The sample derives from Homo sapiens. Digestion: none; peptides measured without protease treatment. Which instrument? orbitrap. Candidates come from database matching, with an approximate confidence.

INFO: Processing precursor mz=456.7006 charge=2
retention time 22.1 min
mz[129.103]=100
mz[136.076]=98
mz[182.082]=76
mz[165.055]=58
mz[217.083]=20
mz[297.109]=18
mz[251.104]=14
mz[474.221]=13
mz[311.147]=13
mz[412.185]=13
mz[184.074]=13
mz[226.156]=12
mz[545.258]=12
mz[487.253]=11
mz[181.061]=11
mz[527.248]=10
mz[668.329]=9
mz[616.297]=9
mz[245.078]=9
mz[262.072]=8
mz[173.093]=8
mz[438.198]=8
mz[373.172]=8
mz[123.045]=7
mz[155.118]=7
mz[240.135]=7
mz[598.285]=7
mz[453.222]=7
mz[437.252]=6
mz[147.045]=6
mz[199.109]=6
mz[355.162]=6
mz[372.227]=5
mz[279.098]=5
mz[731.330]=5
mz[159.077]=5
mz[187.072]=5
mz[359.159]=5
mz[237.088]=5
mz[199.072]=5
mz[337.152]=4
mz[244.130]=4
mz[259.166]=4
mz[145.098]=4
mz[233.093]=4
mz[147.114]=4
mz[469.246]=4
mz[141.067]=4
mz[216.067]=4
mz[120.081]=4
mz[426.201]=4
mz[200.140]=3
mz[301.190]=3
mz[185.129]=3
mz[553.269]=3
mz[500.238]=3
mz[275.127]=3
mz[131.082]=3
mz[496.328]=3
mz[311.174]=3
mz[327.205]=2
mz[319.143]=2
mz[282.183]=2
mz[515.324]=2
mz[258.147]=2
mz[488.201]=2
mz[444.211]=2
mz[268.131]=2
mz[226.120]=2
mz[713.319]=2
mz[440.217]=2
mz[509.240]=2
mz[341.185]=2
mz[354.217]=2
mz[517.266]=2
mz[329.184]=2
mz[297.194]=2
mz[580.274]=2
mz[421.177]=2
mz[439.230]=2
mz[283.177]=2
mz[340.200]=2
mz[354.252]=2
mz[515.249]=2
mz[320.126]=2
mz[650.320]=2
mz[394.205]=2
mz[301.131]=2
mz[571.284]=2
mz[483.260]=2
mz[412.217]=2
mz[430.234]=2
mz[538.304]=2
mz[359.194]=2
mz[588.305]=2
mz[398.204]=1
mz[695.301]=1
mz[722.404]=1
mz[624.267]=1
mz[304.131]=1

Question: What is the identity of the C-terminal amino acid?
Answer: Tyrosine (Y).

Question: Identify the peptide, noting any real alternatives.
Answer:
- DEKTAADY (99%)

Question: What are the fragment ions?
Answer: 182.082 y1+ | 297.109 y2+ | 668.329 y6+ | 245.078 b2+ | 373.172 b3+ | 474.221 b4+ | 545.258 b5+ | 616.297 b6+ | 731.330 b7+ | 279.098 y2-H2O+ | 421.177 y4-H2O+ | 650.320 y6-H2O+ | 355.162 b3-H2O+ | 527.248 b5-H2O+ | 598.285 b6-H2O+ | 713.319 b7-H2O+ | 217.083 a2+ | 517.266 a5+ | 588.305 a6+ | 226.120 internal TAA-H2O | 244.130 internal TAA | 283.177 internal KTA-H2O | 301.190 internal KTA | 341.185 internal EKT-H2O | 359.159 internal TAAD | 359.194 internal EKT | 372.227 internal KTAA | 430.234 internal EKTA | 136.076 imm Y

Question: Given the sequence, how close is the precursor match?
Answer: The error is -0.7 ppm, given a calculated m/z of 456.7009.

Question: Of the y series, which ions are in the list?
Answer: y1, y2 and y6.

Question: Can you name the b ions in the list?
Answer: b2, b3, b4, b5, b6 and b7.